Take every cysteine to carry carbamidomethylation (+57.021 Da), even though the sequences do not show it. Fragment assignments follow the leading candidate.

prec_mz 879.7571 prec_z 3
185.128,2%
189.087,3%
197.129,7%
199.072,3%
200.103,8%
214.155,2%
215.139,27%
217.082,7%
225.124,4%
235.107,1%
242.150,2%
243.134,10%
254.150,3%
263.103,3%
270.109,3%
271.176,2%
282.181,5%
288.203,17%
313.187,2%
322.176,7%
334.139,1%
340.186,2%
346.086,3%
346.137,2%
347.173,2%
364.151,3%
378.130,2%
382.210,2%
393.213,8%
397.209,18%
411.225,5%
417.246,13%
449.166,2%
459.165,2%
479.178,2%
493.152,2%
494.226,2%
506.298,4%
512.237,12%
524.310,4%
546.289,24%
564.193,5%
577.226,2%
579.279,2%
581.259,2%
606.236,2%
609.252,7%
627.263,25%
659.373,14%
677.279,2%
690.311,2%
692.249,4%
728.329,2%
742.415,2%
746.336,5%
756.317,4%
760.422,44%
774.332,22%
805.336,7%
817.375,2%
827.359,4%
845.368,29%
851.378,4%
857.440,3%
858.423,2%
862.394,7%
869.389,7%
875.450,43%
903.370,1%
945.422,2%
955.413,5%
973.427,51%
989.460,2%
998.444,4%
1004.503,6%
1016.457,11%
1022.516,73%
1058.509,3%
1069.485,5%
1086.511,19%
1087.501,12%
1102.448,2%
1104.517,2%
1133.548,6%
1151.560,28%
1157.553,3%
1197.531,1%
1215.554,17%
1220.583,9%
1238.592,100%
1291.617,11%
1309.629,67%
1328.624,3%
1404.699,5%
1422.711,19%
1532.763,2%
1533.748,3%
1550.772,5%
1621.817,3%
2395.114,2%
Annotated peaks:
y2 +LR	288.203
y3 +E	417.246
y4 +E	546.289
y5 +L	659.373
y6 +T	760.422
y7 +D	875.450
y8 +F	1022.516
y9 +E	1151.560
y10 +S	1238.592
y11 +A	1309.629
y12 +L	1422.711
y13 +Q	1550.772
y14 +A	1621.817
y21	2395.114
b2 +EL	243.134
b3 +P	340.186
b4 +A	411.225
b5 +L	524.310
b8 +DDD	869.389
b9 +F	1016.457
b10 +A	1087.501
b11 +Q	1215.554
y2-NH3	271.176
y6-H2O	742.415
y7-H2O	857.440
y7-NH3	858.423
y8-H2O	1004.503
y9-H2O	1133.548
y10-H2O	1220.583
y11-H2O	1291.617
y12-H2O	1404.699
y13-H2O	1532.763
y13-NH3	1533.748
b2-H2O	225.124
b3-H2O	322.176
b4-H2O	393.213
b5-H2O	506.298
b8-H2O	851.378
b9-H2O	998.444
b10-H2O	1069.485
a2	215.139
internal AL	185.128
internal SE-CO	189.087
internal SE-H2O	199.072
internal AQ	200.103
internal QL-CO	214.155
internal SE	217.082
internal DF-CO	235.107
internal QL	242.150
internal DF	263.103
internal LPA	282.181
internal AQL	313.187
internal DFA	334.139
internal DDD	346.086
internal FAQ	347.173
internal SEF	364.151
internal DDF	378.130
internal PALD	397.209
internal DDFA	449.166
internal SEFD	479.178
internal PALDD	512.237
internal PALDDD	627.263
Peptide call: ELPALDDDFAQLASEFDTLEELR (confidence 99%)
Mods: none
Elemental formula: C116H177N27O43
Precursor error: +0.0 ppm
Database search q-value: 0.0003
Protein match: Trigger factor (tig, A0ABY3ZBJ6)
Species: Streptomyces rimosus
Neutral mass: 2636.249 Da

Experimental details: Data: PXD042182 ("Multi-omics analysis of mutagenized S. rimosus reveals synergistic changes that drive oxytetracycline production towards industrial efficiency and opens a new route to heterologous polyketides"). Taxon: Streptomyces rimosus subsp. rimosus. Conditions of this sample: material: cells. Digestion was done with trypsin. Instrument used: Q Exactive HF. The peak lists were processed by MaxQuant, which moves fragments of known charge to their 1+ m/z.